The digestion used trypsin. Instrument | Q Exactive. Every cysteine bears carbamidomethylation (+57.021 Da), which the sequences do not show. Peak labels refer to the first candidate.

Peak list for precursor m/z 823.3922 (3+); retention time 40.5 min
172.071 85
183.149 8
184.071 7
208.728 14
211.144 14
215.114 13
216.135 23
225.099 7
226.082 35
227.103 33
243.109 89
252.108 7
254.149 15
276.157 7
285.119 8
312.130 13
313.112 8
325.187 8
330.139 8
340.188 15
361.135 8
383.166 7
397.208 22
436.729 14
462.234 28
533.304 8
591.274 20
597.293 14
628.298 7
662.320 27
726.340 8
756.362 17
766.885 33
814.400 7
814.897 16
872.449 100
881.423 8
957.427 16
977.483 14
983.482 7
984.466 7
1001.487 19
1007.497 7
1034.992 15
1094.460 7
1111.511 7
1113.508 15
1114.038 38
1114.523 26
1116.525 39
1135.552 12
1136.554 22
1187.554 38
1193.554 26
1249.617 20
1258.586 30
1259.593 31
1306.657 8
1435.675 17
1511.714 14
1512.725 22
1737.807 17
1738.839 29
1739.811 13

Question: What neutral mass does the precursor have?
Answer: Applying (m/z − 1.00728) × 3 yields 2467.155 Da.

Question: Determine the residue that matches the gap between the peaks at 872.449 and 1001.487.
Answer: The match is glutamate (E): gap 129.038, residue mass 129.043.

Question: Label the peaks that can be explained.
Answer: 172.071: b2 | 183.149: internal PL-CO | 211.144: internal PL | 215.114: a3 | 216.135: internal SK | 225.099: b3-H2O | 226.082: b3-NH3 | 227.103: internal PE | 243.109: b3 | 254.149: internal PGV | 276.157: y2 | 312.130: b4-H2O | 313.112: b4-NH3 | 325.187: internal PGVA | 330.139: b4 | 340.188: internal EPL | 361.135: internal SADS | 383.166: b5-H2O | 436.729: y7^2 | 462.234: y3 | 591.274: y4 | 662.320: y5 | 726.340: internal PLAEWE | 756.362: y14^2 | 872.449: y7 | 957.427: b10 | 983.482: y8-H2O | 984.466: y8-NH3 | 1001.487: y8 | 1094.460: b12-NH3 | 1111.511: b12 | 1116.525: y9 | 1187.554: y10 | 1193.554: b13-NH3 | 1258.586: y11 | 1259.593: y11 13C | 1511.714: y14 | 1512.725: y14 13C | 1737.807: y16

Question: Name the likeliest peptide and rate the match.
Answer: NGASADSKPEPGVAADEPLAEWEK
Match confidence: high

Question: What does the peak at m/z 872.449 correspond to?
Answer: For m/z 872.449, the assignment is y7: the last 7 residues (PLAEWEK), charge 1+.